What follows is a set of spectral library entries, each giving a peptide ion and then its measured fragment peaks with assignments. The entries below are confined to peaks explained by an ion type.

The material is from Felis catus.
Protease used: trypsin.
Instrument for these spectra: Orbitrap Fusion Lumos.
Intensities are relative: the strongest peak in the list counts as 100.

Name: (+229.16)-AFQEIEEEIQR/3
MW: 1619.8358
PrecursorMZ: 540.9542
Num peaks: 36
101.071 4 immonium Q
102.055 14 immonium E
120.081 19 immonium F
158.093 2 y1-NH3
175.119 18 y1
215.139 5 EI-CO internal
230.171 14 whole tag
231.098 3 EE-CO internal
241.082 14 EE-H2O internal
243.134 3 EI internal
259.093 7 EE internal
273.213 5 a1
286.152 12 y2-NH3
301.208 24 b1
303.178 11 y2
370.125 4 EEE-H2O internal
388.135 3 EEE internal
399.236 3 y3-NH3
416.262 14 y3
420.282 4 a2
448.276 37 b2
527.295 3 y4-H2O
545.305 23 y4
548.340 9 a3
576.335 48 b3
656.336 6 y5-H2O
674.347 36 y5
677.383 26 a4
688.352 7 b4-NH3
705.377 100 b4
785.379 17 y6-H2O
803.389 66 y6
818.463 8 b5
916.474 14 y7
947.503 5 b6
1045.515 3 y8
Confidence: 0.99

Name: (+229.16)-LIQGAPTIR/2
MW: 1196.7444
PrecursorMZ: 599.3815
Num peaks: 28
158.093 8 y1-NH3
171.113 7 PT-CO internal
175.119 62 y1
181.097 10 PT-H2O internal
199.108 9 PT internal
230.171 100 whole tag
271.177 13 y2-NH3
288.203 5 y2
315.260 40 a1
343.255 70 b1
428.345 9 a2
456.340 35 b2
469.278 36 y4-NH3
486.305 15 y4
557.343 5 y5
584.398 26 b3
590.375 12 precursor-H2O^2+
614.363 31 y6
641.420 54 b4
684.462 22 a5
712.457 87 b5
725.395 11 y7-NH3
742.422 43 y7
809.511 4 b6
855.506 77 y8
882.563 6 a7
892.546 10 b7-H2O
910.557 29 b7
Confidence: 0.99

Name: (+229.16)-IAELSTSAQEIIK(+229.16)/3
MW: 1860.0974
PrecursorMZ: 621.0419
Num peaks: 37
101.071 5 immonium Q
159.077 4 SA internal
200.103 7 AQ internal
230.114 3 QE-CO internal
230.170 23 whole tag
240.098 10 QE-H2O internal
258.109 12 QE internal
287.135 3 SAQ internal
315.260 5 a1
329.146 4 AQE internal
343.255 9 b1
376.276 78 y1
414.292 10 b2
421.272 3 y5-H2O^2+
489.360 100 y2
515.340 4 a3
543.335 52 b3
602.444 40 y3
628.423 5 a4
656.419 48 b4
713.476 4 y4-H2O
725.440 15 b5-H2O
731.487 25 y4
743.450 25 b5
816.504 2 a6
826.488 15 b6-H2O
842.521 7 y5-NH3
844.498 12 b6
859.544 9 y5
903.535 3 a7
913.519 20 b7-H2O
931.530 13 b7
984.556 8 b8-H2O
1002.566 7 b8
1130.626 3 b9
1259.665 4 b10
1260.670 4 b10 M+1
Confidence: 0.99